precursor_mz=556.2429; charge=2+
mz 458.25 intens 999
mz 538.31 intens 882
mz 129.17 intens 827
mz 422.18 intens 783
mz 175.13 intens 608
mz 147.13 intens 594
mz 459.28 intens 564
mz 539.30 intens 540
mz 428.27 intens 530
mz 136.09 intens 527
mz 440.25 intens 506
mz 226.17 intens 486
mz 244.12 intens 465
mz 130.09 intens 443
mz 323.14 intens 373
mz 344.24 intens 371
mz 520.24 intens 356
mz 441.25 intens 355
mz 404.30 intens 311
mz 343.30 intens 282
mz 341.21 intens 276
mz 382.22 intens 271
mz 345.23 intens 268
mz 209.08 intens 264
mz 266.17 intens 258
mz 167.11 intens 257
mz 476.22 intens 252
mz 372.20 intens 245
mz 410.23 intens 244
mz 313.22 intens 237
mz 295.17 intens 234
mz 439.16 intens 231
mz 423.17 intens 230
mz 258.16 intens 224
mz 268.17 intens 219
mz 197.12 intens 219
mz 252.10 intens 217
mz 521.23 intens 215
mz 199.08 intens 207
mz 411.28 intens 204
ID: AGISEQSPS(ph)R [0.70]; alternatively AGISEQS(ph)PSR [0.25]
Too few site-determining ions to place the modification firmly.
Peak assignments (first sequence):
ion	m/z
b2	129.17
y1	175.13
y2-H3PO4	244.12
y3-H3PO4	341.21
y4-H3PO4	428.27
y3	439.16
b5	458.25

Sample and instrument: Biological source: Mus musculus. The instrument in this experiment was Orbitrap Fusion Lumos. Fragments were measured at unit resolution, so match them within 0.5 m/z.